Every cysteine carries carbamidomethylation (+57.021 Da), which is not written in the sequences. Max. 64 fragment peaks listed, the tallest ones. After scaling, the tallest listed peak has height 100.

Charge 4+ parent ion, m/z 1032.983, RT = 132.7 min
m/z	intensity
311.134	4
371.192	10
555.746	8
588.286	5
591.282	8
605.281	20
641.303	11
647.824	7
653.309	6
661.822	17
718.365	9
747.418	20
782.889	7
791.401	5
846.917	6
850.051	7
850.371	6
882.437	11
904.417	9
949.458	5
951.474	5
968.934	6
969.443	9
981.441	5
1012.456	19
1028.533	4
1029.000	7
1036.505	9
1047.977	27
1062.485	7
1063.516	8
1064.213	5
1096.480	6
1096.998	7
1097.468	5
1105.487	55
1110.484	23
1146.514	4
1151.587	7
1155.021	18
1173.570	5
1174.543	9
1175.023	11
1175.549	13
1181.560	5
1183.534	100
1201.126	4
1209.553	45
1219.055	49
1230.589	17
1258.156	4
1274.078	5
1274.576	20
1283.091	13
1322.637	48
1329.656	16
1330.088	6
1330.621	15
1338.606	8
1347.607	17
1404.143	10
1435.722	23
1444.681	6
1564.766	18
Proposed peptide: FLNEHPGGEEVLLEQAGVDASESFEDVGHSSDAREMLK, 99%
PTMs: none; Elemental formula: C176H270N48O65S; Intensity explained: 83%; Protein: Cytochrome b5 type B (CYB5B, O43169); Taxon: Homo sapiens; Observed mass: 4127.903 Da
Identified fragments:
  747.418 y6
  1036.505 y9
  1173.570 y10
  1230.589 y11
  1329.656 y12
  1444.681 y13
  904.417 y16 2+
  968.934 y17 2+
  1012.456 y18 2+
  1047.977 y19 2+
  1105.487 y20 2+
  1155.021 y21 2+
  1183.534 y22 2+
  1219.055 y23 2+
  1283.091 y24 2+
  1347.607 y25 2+
  1404.143 y26 2+
  641.303 b5
  981.441 b9
  1110.484 b10
  555.746 b10 2+
  1209.553 b11
  605.281 b11 2+
  1322.637 b12
  661.822 b12 2+
  1435.722 b13
  718.365 b13 2+
  1564.766 b14
  782.889 b14 2+
  846.917 b15 2+
  882.437 b16 2+
  1096.480 y20-H2O 2+
  1146.514 y21-NH3 2+
  1175.023 y22-NH3 2+
  1274.078 y24-H2O 2+
  1274.576 y24-NH3 2+
  1338.606 y25-H2O 2+
  653.309 b12-NH3 2+
  951.474 b18-H2O 2+
  1181.560 a11
  371.192 internal LEQ
  969.443 y17 2+ iso1

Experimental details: The study's record names Homo sapiens and Mus musculus. enzyme=trypsin. These spectra were measured on Q Exactive.